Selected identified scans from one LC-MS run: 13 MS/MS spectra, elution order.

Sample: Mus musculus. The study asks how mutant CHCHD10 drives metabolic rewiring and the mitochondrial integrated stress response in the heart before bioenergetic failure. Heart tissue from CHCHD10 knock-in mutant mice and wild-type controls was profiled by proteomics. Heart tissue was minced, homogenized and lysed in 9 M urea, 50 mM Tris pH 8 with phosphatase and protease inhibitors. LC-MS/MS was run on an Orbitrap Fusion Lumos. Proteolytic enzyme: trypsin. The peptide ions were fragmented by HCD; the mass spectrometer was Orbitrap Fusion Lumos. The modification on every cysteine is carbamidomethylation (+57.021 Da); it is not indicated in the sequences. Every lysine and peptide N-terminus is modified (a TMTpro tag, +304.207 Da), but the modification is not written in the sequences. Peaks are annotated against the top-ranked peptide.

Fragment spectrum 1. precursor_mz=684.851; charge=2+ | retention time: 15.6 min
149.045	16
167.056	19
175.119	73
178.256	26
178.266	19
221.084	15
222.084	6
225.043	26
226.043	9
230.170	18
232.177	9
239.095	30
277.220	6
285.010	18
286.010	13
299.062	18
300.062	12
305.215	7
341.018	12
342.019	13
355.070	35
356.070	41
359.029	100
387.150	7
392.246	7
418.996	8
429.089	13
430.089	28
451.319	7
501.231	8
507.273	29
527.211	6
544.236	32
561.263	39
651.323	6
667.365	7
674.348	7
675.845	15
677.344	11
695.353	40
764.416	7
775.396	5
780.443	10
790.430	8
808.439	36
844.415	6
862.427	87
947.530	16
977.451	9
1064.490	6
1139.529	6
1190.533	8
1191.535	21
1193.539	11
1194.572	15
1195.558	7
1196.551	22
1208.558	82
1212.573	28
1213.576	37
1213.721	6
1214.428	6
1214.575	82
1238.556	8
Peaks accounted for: 175.119 -> y1 | 561.263 -> y5 | 674.348 -> y6 | 775.396 -> y7 | 862.427 -> y8 | 977.451 -> y9 | 392.246 -> b1 | 507.273 -> b2 | 695.353 -> b4 | 808.439 -> b5 | 1194.572 -> b9 | 544.236 -> y5-NH3 | 844.415 -> y8-H2O | 677.344 -> b4-H2O | 790.430 -> b5-H2O | 780.443 -> a5 | 675.845 -> p-H2O++ | 387.150 -> int(PSSD) | 305.215 -> intact tag
Putative peptide: SDSTIPSSDR (0.99)
Theoretical neutral mass: 1367.6853 Da
Cleavages seen: 6 of 9
Precursor neutral mass: 1367.687 Da

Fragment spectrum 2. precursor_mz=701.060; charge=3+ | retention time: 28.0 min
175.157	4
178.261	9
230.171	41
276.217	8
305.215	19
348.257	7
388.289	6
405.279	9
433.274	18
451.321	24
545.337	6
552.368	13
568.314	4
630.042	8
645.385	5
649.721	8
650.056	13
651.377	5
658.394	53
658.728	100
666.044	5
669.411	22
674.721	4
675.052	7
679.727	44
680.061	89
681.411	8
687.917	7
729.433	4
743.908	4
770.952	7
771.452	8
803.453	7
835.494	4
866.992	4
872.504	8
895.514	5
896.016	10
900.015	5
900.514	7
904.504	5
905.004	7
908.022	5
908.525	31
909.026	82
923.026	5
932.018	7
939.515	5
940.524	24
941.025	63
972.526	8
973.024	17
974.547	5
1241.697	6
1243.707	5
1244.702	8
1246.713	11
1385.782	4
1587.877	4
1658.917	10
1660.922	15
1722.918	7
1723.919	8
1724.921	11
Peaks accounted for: 451.321 -> y1 | 552.368 -> y2 | 681.411 -> y3 | 687.917 -> y7++ | 433.274 -> b1 | 405.279 -> a1 | 679.727 -> p-CH4SO+++ | 305.215 -> intact tag | 680.061 -> p-CH4SO+++ isotope
Putative peptide: QM[+15.9949]M[+15.9949]GGFKETK (0.90)
Theoretical neutral mass: 2100.1529 Da
Cleavages seen: 5 of 9
Precursor neutral mass: 2100.158 Da

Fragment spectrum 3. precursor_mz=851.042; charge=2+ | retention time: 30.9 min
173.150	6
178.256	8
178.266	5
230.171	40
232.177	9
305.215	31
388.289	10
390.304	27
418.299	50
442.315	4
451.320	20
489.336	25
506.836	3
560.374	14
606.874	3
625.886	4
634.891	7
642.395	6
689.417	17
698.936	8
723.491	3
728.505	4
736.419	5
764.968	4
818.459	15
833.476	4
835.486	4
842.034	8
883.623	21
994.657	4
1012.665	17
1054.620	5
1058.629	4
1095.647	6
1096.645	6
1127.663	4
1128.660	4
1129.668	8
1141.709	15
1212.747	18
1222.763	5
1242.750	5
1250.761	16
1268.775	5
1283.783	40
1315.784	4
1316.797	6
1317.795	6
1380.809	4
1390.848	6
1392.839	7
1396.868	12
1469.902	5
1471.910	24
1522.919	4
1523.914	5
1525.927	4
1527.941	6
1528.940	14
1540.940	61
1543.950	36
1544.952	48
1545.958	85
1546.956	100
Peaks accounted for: 451.320 -> y1 | 883.623 -> y2 | 1012.665 -> y3 | 1141.709 -> y4 | 1212.747 -> y5 | 606.874 -> y5++ | 1283.783 -> y6 | 642.395 -> y6++ | 418.299 -> b1 | 489.336 -> b2 | 560.374 -> b3 | 689.417 -> b4 | 818.459 -> b5 | 1250.761 -> b6 | 625.886 -> b6++ | 994.657 -> y3-H2O | 390.304 -> a1 | 1222.763 -> a6 | 842.034 -> p-H2O++ | 305.215 -> intact tag
Putative peptide: IAAEEKK (0.99)
Theoretical neutral mass: 1700.0654 Da
Cleavages seen: 6 of 6
Precursor neutral mass: 1700.069 Da

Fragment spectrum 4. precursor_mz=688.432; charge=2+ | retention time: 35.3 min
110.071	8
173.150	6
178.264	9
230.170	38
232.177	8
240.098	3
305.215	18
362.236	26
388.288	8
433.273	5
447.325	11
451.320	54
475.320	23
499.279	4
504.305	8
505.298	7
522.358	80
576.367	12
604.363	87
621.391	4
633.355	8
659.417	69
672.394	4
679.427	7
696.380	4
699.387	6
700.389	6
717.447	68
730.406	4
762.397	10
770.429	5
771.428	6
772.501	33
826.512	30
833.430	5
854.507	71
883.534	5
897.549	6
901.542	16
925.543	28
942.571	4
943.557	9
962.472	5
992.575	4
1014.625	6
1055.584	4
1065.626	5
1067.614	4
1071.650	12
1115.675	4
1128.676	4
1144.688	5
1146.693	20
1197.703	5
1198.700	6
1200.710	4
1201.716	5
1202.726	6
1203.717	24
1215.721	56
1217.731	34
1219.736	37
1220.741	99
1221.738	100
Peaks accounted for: 451.320 -> y1 | 522.358 -> y2 | 659.417 -> y3 | 772.501 -> y4 | 901.542 -> y5 | 1014.625 -> y6 | 362.236 -> b1 | 475.320 -> b2 | 604.363 -> b3 | 717.447 -> b4 | 854.507 -> b5 | 925.543 -> b6 | 883.534 -> y5-H2O | 447.325 -> a2 | 576.367 -> a3 | 826.512 -> a5 | 897.549 -> a6 | 679.427 -> p-H2O++ | 110.071 -> immonium H | 305.215 -> intact tag
Putative peptide: GLELHAK (0.99)
Theoretical neutral mass: 1374.8480 Da
Cleavages seen: 6 of 6
Precursor neutral mass: 1374.849 Da

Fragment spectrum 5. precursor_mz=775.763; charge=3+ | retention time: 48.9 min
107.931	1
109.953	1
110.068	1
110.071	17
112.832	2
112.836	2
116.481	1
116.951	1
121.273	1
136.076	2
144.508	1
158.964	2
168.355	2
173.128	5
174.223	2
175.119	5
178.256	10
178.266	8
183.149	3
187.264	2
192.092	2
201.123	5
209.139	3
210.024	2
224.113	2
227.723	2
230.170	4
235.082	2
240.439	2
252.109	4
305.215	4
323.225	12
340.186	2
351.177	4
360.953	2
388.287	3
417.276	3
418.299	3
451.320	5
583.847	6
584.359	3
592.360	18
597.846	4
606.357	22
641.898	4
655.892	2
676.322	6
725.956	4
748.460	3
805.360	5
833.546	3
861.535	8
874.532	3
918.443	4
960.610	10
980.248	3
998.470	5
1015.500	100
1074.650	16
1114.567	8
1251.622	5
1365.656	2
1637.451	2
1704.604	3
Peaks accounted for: 175.119 -> y1 | 676.322 -> y5 | 805.360 -> y6 | 918.443 -> y7 | 1015.500 -> y8 | 1114.567 -> y9 | 1251.622 -> y10 | 1365.656 -> y11 | 748.460 -> b5 | 861.535 -> b6 | 960.610 -> b7 | 1074.650 -> b8 | 606.357 -> b9++ | 655.892 -> b10++ | 998.470 -> y8-NH3 | 597.846 -> b9-NH3++ | 833.546 -> a6 | 224.113 -> int(NH-CO) | 252.109 -> int(NH) | 340.186 -> int(PLE) | 351.177 -> int(VNH) | 110.071 -> immonium H | 305.215 -> intact tag
Putative peptide: TVVSGLVNHVPLEQMQNR (0.98)
Theoretical neutral mass: 2324.2595 Da
Cleavages seen: 10 of 17
Precursor neutral mass: 2324.267 Da

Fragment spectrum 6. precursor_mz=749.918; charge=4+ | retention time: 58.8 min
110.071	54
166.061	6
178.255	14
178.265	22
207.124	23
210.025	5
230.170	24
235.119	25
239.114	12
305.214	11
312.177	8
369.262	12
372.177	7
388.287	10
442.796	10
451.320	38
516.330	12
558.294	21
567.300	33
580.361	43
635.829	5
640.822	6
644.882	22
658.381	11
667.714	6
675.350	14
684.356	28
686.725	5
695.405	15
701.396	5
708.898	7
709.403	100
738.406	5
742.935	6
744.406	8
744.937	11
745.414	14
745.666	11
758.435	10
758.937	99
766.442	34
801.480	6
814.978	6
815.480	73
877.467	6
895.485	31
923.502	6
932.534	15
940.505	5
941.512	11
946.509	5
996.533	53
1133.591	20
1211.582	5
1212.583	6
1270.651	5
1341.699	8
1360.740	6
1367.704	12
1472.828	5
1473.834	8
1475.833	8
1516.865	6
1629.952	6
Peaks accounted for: 451.320 -> y1 | 580.361 -> y2 | 766.442 -> y3 | 895.485 -> y4 | 996.533 -> y5 | 1133.591 -> y6 | 567.300 -> y6++ | 1270.651 -> y7 | 635.829 -> y7++ | 1367.704 -> y8 | 684.356 -> y8++ | 369.262 -> b1++ | 442.796 -> b2++ | 516.330 -> b3++ | 644.882 -> b5++ | 709.403 -> b6++ | 1516.865 -> b7 | 758.937 -> b7++ | 1629.952 -> b8 | 815.480 -> b8++ | 932.534 -> b10++ | 667.714 -> b11+++ | 701.396 -> b12+++ | 744.406 -> b13+++ | 877.467 -> y4-H2O | 558.294 -> y6-H2O++ | 675.350 -> y8-H2O++ | 745.414 -> p-H2O++++ | 745.666 -> p-NH3++++ | 207.124 -> int(PH-CO) | 235.119 -> int(PH) | 239.114 -> int(HT) | 372.177 -> int(PHH) | 110.071 -> immonium H | 305.214 -> intact tag
Putative peptide: KFFQEEVIPHHTEWEK (0.99)
Theoretical neutral mass: 2995.6378 Da
Cleavages seen: 14 of 15
Precursor neutral mass: 2995.643 Da

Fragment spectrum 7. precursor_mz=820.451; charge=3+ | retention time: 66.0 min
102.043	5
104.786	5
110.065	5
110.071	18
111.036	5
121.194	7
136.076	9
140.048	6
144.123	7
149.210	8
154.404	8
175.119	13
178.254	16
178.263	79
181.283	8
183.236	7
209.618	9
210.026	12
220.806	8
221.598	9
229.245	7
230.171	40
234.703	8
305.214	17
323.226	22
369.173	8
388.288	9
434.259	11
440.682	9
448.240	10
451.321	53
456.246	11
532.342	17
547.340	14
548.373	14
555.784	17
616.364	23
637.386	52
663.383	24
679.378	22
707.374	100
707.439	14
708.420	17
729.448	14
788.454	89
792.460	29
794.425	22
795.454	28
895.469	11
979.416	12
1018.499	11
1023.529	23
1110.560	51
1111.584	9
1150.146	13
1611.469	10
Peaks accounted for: 451.321 -> y1 | 637.386 -> y3 | 708.420 -> y4 | 795.454 -> y5 | 532.342 -> b2 | 663.383 -> b3 | 794.425 -> b4 | 895.469 -> b5 | 1023.529 -> b6 | 1110.560 -> b7 | 456.246 -> int(PSSLA) | 305.214 -> intact tag
Putative peptide: NIMMTQSPSSLAVSAGEK (0.90)
Theoretical neutral mass: 2458.3057 Da
Cleavages seen: 10 of 17
Precursor neutral mass: 2458.331 Da

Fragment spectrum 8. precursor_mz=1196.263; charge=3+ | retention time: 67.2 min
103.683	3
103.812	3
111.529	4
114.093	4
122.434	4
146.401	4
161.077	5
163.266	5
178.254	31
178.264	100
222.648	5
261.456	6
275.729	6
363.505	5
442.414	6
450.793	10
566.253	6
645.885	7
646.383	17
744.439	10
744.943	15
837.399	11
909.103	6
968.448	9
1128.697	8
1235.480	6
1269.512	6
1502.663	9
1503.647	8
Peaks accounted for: 837.399 -> y6 | 968.448 -> y7 | 1502.663 -> y12 | 450.793 -> b2++ | 1128.697 -> b4 | 646.383 -> b5++ | 744.439 -> b7++ | 744.943 -> b7++ isotope
Putative peptide: YKVEYPVMYSTDPENGHMFNCIQR (0.90)
Theoretical neutral mass: 3585.7340 Da
Cleavages seen: 7 of 23
Precursor neutral mass: 3585.767 Da

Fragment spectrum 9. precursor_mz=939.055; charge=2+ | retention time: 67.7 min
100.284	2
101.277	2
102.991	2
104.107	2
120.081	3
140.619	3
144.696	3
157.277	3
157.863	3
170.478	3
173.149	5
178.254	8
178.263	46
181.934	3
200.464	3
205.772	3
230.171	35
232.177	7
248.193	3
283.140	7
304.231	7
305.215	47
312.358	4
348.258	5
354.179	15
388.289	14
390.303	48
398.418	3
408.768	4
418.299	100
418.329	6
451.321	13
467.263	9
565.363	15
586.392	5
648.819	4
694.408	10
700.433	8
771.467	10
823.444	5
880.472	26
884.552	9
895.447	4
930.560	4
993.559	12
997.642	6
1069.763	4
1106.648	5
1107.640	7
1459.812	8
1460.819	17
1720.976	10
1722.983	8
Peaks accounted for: 451.321 -> y1 | 565.363 -> y2 | 694.408 -> y3 | 823.444 -> y4 | 880.472 -> y5 | 993.559 -> y6 | 1106.648 -> y7 | 1459.812 -> y11 | 418.299 -> b1 | 586.392 -> b3 | 700.433 -> b4 | 771.467 -> b5 | 884.552 -> b6 | 997.642 -> b7 | 390.303 -> a1 | 283.140 -> int(PAN) | 354.179 -> int(PANA) | 467.263 -> int(PANAL) | 305.215 -> intact tag
Putative peptide: LPANALLGEENK (0.99)
Theoretical neutral mass: 1876.0915 Da
Cleavages seen: 10 of 11
Precursor neutral mass: 1876.095 Da

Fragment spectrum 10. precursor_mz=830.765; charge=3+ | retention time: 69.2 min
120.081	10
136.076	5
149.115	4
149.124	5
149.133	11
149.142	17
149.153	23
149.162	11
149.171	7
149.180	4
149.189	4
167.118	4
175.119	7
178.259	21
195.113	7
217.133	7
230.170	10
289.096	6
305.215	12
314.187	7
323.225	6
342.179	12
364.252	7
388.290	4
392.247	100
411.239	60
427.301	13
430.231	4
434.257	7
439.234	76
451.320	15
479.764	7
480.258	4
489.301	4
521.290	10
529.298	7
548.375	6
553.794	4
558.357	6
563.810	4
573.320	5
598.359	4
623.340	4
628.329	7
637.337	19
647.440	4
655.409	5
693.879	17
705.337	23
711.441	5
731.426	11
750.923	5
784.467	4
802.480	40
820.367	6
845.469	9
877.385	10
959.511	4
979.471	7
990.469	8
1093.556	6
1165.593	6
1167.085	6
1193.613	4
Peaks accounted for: 451.320 -> y1 | 598.359 -> y2 | 711.441 -> y3 | 434.257 -> b1 | 521.290 -> b2 | 731.426 -> b4 | 845.469 -> b5 | 959.511 -> b6 | 1193.613 -> b8 | 647.440 -> y3-CH4SO | 120.081 -> immonium F | 305.215 -> intact tag
Putative peptide: ESPLNNFSVAQCQLM[+15.9949]K (0.90)
Theoretical neutral mass: 2489.2904 Da
Cleavages seen: 9 of 15
Precursor neutral mass: 2489.273 Da

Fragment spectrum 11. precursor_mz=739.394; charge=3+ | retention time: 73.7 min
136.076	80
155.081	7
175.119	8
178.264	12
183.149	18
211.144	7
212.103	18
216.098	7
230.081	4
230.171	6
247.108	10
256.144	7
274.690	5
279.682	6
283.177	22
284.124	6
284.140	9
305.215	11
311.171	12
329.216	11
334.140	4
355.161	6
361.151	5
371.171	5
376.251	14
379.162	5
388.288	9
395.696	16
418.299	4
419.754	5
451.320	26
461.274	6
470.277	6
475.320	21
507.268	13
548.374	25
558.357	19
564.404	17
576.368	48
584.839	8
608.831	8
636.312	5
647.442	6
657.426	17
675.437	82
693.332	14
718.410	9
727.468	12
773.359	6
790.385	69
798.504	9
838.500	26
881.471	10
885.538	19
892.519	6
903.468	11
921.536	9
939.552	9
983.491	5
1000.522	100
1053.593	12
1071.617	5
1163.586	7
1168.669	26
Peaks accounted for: 175.119 -> y1 | 507.268 -> y4 | 636.312 -> y5 | 693.332 -> y6 | 790.385 -> y7 | 395.696 -> y7++ | 903.468 -> y8 | 1000.522 -> y9 | 1163.586 -> y10 | 376.251 -> b1 | 475.320 -> b2 | 576.368 -> b3 | 675.437 -> b4 | 838.500 -> b5 | 939.552 -> b6 | 1053.593 -> b7 | 773.359 -> y7-NH3 | 983.491 -> y9-NH3 | 558.357 -> b3-H2O | 657.426 -> b4-H2O | 921.536 -> b6-H2O | 548.374 -> a3 | 647.442 -> a4 | 155.081 -> int(PG) | 183.149 -> int(PL-CO) | 211.144 -> int(PL) | 216.098 -> int(TN) | 284.124 -> int(PGE) | 355.161 -> int(PGEA) | 361.151 -> int(YTN-H2O) | 379.162 -> int(YTN) | 136.076 -> immonium Y | 305.215 -> intact tag
Putative peptide: AVTVYTNYPLPGEAFNR (0.99)
Theoretical neutral mass: 2215.1598 Da
Cleavages seen: 14 of 16
Precursor neutral mass: 2215.160 Da

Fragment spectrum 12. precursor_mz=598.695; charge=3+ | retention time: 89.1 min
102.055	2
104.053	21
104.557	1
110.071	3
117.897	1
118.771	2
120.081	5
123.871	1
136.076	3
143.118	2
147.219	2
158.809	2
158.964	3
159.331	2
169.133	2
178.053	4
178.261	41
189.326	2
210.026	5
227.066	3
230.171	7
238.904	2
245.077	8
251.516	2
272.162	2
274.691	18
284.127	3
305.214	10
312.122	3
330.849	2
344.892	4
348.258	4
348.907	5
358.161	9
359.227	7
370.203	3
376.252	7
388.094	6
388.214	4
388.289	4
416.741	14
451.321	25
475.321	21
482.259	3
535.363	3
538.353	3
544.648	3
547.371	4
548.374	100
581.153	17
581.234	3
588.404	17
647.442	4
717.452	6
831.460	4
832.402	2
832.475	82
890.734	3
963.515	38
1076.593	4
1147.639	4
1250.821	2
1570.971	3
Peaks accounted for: 451.321 -> y1 | 548.374 -> y2 | 274.691 -> y2++ | 647.442 -> y3 | 376.252 -> b1 | 475.321 -> b2 | 588.404 -> b3 | 717.452 -> b4 | 832.475 -> b5 | 963.515 -> b6 | 1076.593 -> b7 | 1147.639 -> b8 | 348.258 -> a1 | 227.066 -> int(ED-H2O) | 245.077 -> int(ED) | 358.161 -> int(IED) | 102.055 -> immonium E | 104.053 -> immonium M | 305.214 -> intact tag
Putative peptide: AVIEDMLAVPK (0.99)
Theoretical neutral mass: 1793.0618 Da
Cleavages seen: 10 of 10
Precursor neutral mass: 1793.063 Da

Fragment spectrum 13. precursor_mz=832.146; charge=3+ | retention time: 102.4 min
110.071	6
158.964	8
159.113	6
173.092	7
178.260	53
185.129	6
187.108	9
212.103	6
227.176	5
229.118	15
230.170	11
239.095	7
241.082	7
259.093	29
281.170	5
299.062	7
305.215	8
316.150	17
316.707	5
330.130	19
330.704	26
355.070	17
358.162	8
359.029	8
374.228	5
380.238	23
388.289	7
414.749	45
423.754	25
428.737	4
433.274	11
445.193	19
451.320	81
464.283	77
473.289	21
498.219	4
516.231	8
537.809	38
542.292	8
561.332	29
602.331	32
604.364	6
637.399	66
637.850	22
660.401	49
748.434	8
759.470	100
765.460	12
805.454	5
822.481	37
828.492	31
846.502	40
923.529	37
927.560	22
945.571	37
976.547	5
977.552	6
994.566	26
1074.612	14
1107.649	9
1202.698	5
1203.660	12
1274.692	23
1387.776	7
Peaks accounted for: 451.320 -> y1 | 637.399 -> y2 | 765.460 -> y3 | 822.481 -> y4 | 923.529 -> y5 | 994.566 -> y6 | 1107.649 -> y7 | 433.274 -> b1 | 561.332 -> b2 | 660.401 -> b3 | 759.470 -> b4 | 846.502 -> b5 | 945.571 -> b6 | 1074.612 -> b7 | 1203.660 -> b8 | 1274.692 -> b9 | 1387.776 -> b10 | 748.434 -> y3-NH3 | 805.454 -> y4-NH3 | 976.547 -> y6-H2O | 828.492 -> b5-H2O | 927.560 -> b6-H2O | 159.113 -> int(VS-CO) | 173.092 -> int(AT) | 185.129 -> int(AL) | 187.108 -> int(VS) | 227.176 -> int(LL) | 229.118 -> int(VE) | 241.082 -> int(EE-H2O) | 259.093 -> int(EE) | 316.150 -> int(SVE) | 330.130 -> int(EEA) | 358.162 -> int(VEE) | 445.193 -> int(SVEE) | 305.215 -> intact tag | 977.552 -> y6-H2O isotope
Putative peptide: QQVVSVEEALLATGQWK (0.99)
Theoretical neutral mass: 2493.4088 Da
Cleavages seen: 16 of 16
Precursor neutral mass: 2493.416 Da